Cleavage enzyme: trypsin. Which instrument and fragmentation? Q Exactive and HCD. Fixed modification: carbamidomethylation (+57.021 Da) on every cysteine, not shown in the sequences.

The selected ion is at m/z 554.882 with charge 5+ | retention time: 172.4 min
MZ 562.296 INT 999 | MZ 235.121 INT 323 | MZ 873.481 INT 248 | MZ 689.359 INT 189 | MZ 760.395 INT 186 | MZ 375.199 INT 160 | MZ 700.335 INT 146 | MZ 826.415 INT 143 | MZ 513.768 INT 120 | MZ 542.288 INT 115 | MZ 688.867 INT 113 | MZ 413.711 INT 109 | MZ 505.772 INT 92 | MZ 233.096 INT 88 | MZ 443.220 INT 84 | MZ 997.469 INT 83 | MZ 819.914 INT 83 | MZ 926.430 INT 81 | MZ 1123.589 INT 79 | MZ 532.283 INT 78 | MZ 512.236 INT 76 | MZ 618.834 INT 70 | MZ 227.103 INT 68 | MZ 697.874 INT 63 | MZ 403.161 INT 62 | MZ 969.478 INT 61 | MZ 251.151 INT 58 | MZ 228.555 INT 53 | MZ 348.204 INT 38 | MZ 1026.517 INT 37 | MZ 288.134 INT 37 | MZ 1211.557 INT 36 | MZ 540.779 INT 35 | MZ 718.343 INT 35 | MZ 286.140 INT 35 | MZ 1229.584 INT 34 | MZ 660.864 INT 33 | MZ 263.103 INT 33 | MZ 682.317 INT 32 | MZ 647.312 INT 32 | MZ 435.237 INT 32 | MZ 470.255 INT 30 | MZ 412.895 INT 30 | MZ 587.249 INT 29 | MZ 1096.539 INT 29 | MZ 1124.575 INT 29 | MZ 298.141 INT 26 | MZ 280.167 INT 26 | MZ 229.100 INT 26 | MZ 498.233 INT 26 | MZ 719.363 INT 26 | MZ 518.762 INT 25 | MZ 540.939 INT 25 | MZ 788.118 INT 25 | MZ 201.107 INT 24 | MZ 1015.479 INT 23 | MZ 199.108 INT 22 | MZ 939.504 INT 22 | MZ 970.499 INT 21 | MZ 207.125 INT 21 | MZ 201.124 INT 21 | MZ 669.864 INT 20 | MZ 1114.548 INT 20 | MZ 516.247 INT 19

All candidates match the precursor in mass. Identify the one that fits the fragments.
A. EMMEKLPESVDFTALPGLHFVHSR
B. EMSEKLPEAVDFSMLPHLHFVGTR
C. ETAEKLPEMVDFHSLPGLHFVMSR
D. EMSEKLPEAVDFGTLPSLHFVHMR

D (EMSEKLPEAVDFGTLPSLHFVHMR). Series b and y, matched ions: 0 for A, 7 for B, 1 for C and 19 for D.

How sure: 0.99
Fragment matches: 199.108 [int. PE-CO], 201.124 [int. SL], 227.103 [int. PE], 233.096 [a2], 251.151 [int. LH], 263.103 [int. DF], 286.140 [int. AVD], 298.141 [int. PEA], 375.199 [y9+++], 412.895 [y10+++], 413.711 [y6++], 435.237 [int. PSLH], 443.220 [y3], 470.255 [y7++], 512.236 [int. PEAVD], 513.768 [y8++], 542.288 [y4], 562.296 [y9++], 587.249 [b5-H2O], 618.834 [y10++], 688.867 [y12-H2O++], 689.359 [y5], 697.874 [y12++], 700.335 [b6-H2O], 718.343 [b6], 819.914 [y14-H2O++], 826.415 [y6], 926.430 [b8-H2O], 939.504 [y7], 969.478 [y17-H2O++], 997.469 [b9-H2O], 1015.479 [b9], 1026.517 [y8], 1096.539 [b10-H2O], 1114.548 [b10], 1123.589 [y9], 1211.557 [b11-H2O], 1229.584 [b11]